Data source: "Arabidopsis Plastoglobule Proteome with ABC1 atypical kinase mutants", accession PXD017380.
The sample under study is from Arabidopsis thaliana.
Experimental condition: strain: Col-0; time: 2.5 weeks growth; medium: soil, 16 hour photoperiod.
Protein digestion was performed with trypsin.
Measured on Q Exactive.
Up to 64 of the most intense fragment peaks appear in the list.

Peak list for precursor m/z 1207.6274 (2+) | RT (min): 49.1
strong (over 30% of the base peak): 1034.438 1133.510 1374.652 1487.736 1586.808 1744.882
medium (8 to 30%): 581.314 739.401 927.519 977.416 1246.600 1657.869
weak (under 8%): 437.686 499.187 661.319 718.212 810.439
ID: TAALLEASAVLGAIVGGGSDDEIER
Match probability: 90%
Modifications: none
Chemical formula: C102H172N28O39
From protein: Heterodimeric geranylgeranyl pyrophosphate synthase large subunit 1, chloroplastic (GGPPS1, P34802)
Position in protein: 257-281
Stretches of unproven order: T1-A7, S8-A9, G12-A13, G17-D20, D21-R25
Fragment assignments: 661.319 (y5), 739.401 (b8-H2O), 810.439 (b9-H2O), 927.519 (b10), 977.416 (y9), 1034.438 (y10), 1133.510 (y11), 1246.600 (y12), 1374.652 (y14), 1487.736 (y15), 1586.808 (y16), 1744.882 (y18)